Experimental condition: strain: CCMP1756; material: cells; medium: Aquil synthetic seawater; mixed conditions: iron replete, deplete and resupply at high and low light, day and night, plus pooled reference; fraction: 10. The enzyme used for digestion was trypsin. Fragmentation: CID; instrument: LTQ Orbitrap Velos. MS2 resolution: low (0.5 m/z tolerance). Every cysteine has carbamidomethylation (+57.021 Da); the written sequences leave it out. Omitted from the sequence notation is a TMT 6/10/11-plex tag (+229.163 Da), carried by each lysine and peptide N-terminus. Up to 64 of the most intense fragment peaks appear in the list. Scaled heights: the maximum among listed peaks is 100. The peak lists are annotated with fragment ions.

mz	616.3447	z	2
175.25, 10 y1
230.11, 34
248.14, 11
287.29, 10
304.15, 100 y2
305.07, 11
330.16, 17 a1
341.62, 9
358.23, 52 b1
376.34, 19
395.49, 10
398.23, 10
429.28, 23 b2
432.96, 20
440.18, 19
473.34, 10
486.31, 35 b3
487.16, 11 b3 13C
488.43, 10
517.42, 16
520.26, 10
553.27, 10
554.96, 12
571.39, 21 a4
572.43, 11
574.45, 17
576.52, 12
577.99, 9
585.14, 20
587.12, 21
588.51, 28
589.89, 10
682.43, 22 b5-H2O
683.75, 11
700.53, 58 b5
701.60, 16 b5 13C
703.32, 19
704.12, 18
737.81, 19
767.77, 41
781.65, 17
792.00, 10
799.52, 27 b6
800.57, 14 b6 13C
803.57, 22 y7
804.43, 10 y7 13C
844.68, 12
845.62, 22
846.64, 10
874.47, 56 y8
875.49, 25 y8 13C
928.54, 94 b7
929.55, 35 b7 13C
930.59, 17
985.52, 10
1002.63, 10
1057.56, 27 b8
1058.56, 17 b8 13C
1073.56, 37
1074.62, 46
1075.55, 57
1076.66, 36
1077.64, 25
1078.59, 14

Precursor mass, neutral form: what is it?
1230.675 Da, from (m/z − 1.00728) × 2.

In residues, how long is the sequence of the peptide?
Residue count: 9.

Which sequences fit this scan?
QAGLTVEER 99%

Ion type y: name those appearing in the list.
y1, y2, y7 and y8.

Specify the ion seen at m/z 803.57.
m/z 803.57 is labelled y7, which refers to the last 7 residues (GLTVEER), charge 1+.